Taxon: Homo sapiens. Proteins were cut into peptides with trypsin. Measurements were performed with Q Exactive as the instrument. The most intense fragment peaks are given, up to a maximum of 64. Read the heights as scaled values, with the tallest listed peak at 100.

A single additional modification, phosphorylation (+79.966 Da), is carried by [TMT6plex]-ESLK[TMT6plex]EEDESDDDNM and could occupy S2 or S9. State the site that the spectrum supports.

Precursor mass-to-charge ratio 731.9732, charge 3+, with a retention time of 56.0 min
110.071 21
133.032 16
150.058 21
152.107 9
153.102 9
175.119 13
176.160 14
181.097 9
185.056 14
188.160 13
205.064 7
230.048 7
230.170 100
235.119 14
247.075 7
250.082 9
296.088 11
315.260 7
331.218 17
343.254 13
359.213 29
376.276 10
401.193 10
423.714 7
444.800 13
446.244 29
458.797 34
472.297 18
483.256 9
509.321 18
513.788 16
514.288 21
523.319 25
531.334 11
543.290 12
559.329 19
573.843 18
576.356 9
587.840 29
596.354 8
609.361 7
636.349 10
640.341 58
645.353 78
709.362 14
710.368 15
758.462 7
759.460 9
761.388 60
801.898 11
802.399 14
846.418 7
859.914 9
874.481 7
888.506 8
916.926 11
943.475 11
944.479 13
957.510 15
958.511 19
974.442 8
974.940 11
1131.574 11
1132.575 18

What is seen for b2 at 446.244, b4++ at 458.797 and b7++ at 645.353 fits S9 and does not fit S2. The modification is located at S9, i.e. [TMT6plex]-ESLK[TMT6plex]EEDES[Phospho]DDDNM.

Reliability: almost certain
Marked peaks:
- y1, 150.058
- intact tag, 230.170
- y2-NH3, 247.075
- a1, 331.218
- b1, 359.213
- b2, 446.244
- b4++, 458.797
- b5++, 523.319
- a3, 531.334
- b3, 559.329
- b6++, 587.840
- b7-H2O++, 636.349
- b7++, 645.353
- b10-H3PO4++, 801.898
- b10-H3PO4++ 13C, 802.399
- b12-H3PO4++, 916.926